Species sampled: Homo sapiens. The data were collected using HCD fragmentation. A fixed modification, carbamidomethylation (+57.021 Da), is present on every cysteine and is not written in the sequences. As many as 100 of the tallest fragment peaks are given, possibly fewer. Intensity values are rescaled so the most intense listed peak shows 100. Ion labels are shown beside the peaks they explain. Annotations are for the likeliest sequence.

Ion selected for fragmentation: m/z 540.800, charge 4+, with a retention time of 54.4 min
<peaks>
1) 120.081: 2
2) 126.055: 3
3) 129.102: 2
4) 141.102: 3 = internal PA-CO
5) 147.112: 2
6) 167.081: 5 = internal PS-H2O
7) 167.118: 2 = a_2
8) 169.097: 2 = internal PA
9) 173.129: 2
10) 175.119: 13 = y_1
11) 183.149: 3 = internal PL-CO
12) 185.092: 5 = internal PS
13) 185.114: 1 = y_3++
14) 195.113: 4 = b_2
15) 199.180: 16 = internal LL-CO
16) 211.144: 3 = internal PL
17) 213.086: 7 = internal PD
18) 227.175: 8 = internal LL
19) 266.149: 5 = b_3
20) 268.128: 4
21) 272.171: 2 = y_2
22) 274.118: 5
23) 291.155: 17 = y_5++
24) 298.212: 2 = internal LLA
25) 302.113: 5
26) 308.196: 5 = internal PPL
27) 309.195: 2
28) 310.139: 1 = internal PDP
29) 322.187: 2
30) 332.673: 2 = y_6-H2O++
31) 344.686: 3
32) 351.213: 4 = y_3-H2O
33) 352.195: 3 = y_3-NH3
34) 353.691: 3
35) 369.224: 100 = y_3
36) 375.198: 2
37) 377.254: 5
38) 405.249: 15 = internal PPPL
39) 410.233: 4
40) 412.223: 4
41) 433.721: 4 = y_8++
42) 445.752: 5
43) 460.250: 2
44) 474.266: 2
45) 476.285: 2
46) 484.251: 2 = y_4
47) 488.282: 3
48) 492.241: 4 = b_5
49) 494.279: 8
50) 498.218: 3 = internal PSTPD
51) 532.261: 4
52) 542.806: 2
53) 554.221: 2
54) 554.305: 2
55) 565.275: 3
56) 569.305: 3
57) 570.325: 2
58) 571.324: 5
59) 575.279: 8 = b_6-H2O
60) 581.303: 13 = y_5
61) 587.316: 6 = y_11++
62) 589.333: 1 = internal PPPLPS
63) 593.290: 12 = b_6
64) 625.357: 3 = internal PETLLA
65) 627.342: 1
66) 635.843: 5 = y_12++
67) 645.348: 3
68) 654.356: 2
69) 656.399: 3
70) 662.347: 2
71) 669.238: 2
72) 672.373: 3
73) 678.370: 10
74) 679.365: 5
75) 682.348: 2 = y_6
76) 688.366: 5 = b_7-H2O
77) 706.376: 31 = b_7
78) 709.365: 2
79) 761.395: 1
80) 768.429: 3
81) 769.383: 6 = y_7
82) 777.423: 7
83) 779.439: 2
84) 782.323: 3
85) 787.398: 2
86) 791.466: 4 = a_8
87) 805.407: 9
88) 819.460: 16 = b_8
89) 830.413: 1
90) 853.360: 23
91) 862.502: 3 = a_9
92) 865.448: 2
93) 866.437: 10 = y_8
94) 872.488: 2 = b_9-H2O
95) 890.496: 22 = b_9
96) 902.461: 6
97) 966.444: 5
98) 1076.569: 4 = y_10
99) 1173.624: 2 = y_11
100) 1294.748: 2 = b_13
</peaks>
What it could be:
  PPAPETLLAPPPLPSTPDPPR (confident)
Modifications: none | Molecular formula: C100H158N24O29 | Calculated mass: 2159.1627 Da | Explained intensity: 68% | Protein: Proline and serine-rich protein 2 (PROSER2, Q86WR7) | Residues whose order the peaks leave open: P4-E5, P12-L13